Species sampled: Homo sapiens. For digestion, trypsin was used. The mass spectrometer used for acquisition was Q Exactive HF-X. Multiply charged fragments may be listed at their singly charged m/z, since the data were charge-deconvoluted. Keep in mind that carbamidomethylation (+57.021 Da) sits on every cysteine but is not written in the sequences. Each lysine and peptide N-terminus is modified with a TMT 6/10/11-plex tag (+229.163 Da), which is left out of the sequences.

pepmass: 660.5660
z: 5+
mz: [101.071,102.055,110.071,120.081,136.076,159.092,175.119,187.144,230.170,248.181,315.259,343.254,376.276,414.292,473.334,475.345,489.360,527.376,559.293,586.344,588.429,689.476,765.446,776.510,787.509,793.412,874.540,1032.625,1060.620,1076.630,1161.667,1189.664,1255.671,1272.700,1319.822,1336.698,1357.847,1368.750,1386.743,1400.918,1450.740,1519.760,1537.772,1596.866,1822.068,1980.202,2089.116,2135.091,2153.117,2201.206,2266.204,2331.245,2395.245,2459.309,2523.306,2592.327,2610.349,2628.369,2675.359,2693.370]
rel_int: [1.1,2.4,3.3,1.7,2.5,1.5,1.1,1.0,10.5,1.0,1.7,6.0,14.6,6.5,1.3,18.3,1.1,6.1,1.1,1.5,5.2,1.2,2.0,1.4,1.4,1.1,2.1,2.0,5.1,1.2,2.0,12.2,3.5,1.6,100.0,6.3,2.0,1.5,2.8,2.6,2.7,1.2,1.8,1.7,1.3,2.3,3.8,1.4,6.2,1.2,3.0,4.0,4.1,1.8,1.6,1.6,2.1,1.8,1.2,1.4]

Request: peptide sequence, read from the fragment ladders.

Precursor m/z 660.5660, charge 5+, neutral mass 3297.794 Da.

From the C-terminus, the y series, with water plus one proton (19.018) as its origin:
y1 376.276: +357.258 = K(+229.16)
y2 475.345: +99.069 = V
y3 588.429: +113.084 = L/I
y4 689.476: +101.047 = T
y5 776.510: +87.034 = S
Intact peptide (MH+) less the final y ion: 2522.29 = a stretch that the mass alone does not identify

Here is the b series, read from the N-terminus and starting from a proton (1.007):
b(n) 787.509: +786.502 = a stretch that the mass alone does not identify
b(n) 874.540: +87.031 = S
b(n) 1060.620: +186.080 = W
b(n) 1189.664: +129.044 = E
b(n) 1336.698: +147.034 = M(+15.99)
b(n) 1450.740: +114.042 = N
b(n) 1537.772: +87.032 = S
b(n) 2153.117: +615.345 = a stretch that the mass alone does not identify
b(n) 2266.204: +113.087 = L/I
b(n) 2395.245: +129.041 = E
b(n) 2523.306: +128.061 = Q
b(n) 2610.349: +87.043 = S

That gives <786.502>SWEM(ox)NS<615.345>LEQSTLVK; these steps do not settle the rest. I and L are not distinguished.

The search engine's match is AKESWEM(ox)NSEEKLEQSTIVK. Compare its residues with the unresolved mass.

- (tmt)-AK(tmt)E: calculated 786.501, observed 786.502
- EEK(tmt): calculated 615.343, observed 615.345
Its calculated mass is 3297.794 Da, and the precursor gives 3297.794.

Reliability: 0.99
Peak labels:
376.276 → y1
475.345 → y2
588.429 → y3
689.476 → y4
776.510 → y5
787.509 → b3
874.540 → b4
1060.620 → b5
1189.664 → b6
1336.698 → b7
1450.740 → b8
1537.772 → b9
2153.117 → b12
2266.204 → b13
2395.245 → b14
2523.306 → b15
2610.349 → b16
1272.700 → b7-64
1386.743 → b8-64
1519.760 → b9-18
2089.116 → b12-64
2135.091 → b12-18
2331.245 → b14-64
2459.309 → b15-64
2592.327 → b16-18
2693.370 → b17-18
1032.625 → a5
1161.667 → a6
101.071 → Imm-Q
102.055 → Imm-E
159.092 → Imm-W
230.170 → tag ion